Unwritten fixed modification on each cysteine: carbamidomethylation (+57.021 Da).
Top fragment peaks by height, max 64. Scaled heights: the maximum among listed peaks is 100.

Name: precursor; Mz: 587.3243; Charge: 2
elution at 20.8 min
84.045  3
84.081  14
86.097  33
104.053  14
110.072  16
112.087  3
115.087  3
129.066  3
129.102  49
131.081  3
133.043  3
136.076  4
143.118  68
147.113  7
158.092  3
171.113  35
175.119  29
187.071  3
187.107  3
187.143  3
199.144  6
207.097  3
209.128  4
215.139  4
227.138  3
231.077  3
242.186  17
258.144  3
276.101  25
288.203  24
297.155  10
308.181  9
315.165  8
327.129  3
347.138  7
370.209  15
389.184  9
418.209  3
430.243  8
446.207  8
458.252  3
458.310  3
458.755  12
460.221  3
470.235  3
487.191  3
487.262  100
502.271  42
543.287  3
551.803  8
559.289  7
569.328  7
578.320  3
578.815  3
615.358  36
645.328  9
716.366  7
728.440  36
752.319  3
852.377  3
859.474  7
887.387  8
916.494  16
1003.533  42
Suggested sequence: AVSGMLKPSAGR
Confidence: 0.99
Modified residues: none; Formula: C49H88N16O15S; Cleavages seen: 8 of 11; Source protein: Branched-chain amino acid ABC transporter, ATP-binding protein (MXAN_6661, Q1CXU5); Organism: Myxococcus xanthus; Neutral mass: 1172.634 Da; Residues whose order the peaks leave open: P8-G11
Peak annotations: 487.262 [y5]; 143.118 [a2]; 1003.533 [y10]; 502.271 [y10²⁺]; 615.358 [y6]; 728.440 [y7]; 171.113 [b2]; 86.097 [imm L/I]; 175.119 [y1]; 276.101 [internal-SGM]; 242.186 [internal-LK]; 916.494 [y9]; 104.053 [imm M]; 84.081 [imm K-NH3]; 458.755 [y9²⁺]; 297.155 [b4-H2O]; 389.184 [internal-SGML]; 308.181 [y6²⁺]; 315.165 [b4]; 551.803 [y11²⁺]; 430.243 [y8²⁺]; 446.207 [b5]; 559.289 [b6]; 859.474 [y8]; 578.815 [p-NH3²⁺]; 578.320 [p-H2O²⁺]; 129.066 [internal-AG]; 543.287 [y11-NH3²⁺]; 418.209 [a5]; 158.092 [y1-NH3]; 470.235 [y5-NH3]; 187.107 [internal-VS]; 112.087 [imm R-NH3]; 258.144 [b3]

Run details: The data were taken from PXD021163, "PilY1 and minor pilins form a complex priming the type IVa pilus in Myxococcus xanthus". Derived from Myxococcus xanthus DK 1622. Sample conditions: strain: DK1622 derivative. Proteolysis was carried out with trypsin. The instrument used was Q Exactive.